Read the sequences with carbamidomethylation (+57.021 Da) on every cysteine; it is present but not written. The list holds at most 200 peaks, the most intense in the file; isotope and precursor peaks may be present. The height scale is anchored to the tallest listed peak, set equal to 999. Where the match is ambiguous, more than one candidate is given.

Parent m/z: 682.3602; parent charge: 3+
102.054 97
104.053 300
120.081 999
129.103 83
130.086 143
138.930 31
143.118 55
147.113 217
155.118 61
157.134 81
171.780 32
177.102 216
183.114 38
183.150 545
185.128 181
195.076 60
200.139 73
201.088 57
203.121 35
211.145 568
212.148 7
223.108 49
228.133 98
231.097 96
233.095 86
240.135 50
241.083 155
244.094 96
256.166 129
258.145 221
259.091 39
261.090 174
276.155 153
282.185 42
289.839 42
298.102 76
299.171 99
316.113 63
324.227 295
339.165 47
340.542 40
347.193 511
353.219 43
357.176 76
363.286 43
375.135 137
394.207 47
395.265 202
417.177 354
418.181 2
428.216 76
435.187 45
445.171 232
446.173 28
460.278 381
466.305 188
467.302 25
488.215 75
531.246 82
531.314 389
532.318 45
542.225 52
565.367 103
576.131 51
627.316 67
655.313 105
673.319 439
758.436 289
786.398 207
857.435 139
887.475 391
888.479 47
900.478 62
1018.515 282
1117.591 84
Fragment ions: 147.11 -> y1 +K, 276.16 -> y2 +E, 347.19 -> y3 +A, 460.28 -> y4 +I, 531.31 -> y5 +A, 758.44 -> y7 +NI, 887.48 -> y8 +E, 1018.52 -> y9 +M, 1117.59 -> y10 +V, 259.09 -> b2 +EE, 316.11 -> b3 +G, 673.32 -> b6 +FPL, 786.40 -> b7 +I, 857.44 -> b8 +A, 129.10 -> y1-H2O, 130.09 -> y1-NH3, 258.15 -> y2-H2O, 241.08 -> b2-H2O, 298.10 -> b3-H2O, 445.17 -> b4-H2O, 542.23 -> b5-H2O, 655.31 -> b6-H2O, 102.05 -> a1, 231.10 -> a2, 157.13 -> int. IA-CO, 183.15 -> int. PL-CO, 185.13 -> int. IA, 200.14 -> int. NI-CO, 201.09 -> int. AE, 211.15 -> int. PL, 228.13 -> int. NI, 233.10 -> int. ME-CO, 244.09 -> int. EN, 256.17 -> int. IAA, 261.09 -> int. ME, 299.17 -> int. NIA, 324.23 -> int. PLI, 339.17 -> int. ENI-H2O, 357.18 -> int. ENI, 375.14 -> int. MEN, 395.27 -> int. PLIA, 428.22 -> int. ENIA, 466.31 -> int. PLIAA, 488.22 -> int. MENI, 565.37 -> int. PLIAAV, 104.05 -> immonium M, 120.08 -> immonium F, 212.15 -> int. PL 13C, 446.17 -> b4-H2O 13C, 532.32 -> y5 13C, 888.48 -> y8 13C
Top hit: EEGFPLIAAVMENIAIAEK
Match confidence: 0.99
Modified residues: none; Calculated mass: 2044.0551 Da; Precursor mass error: +1.8 ppm; Bond coverage: 14 of 18; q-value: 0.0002; Protein: Rubrerythrin (TPE_1538, S6A051); Stretches of unproven order: F4-L6, N13-I14

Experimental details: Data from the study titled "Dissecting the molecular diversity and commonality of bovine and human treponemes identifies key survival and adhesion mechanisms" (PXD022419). Conditions of this sample: organism: Treponema pedis; material: cell pellet. The protease here was trypsin. Acquired on Q Exactive.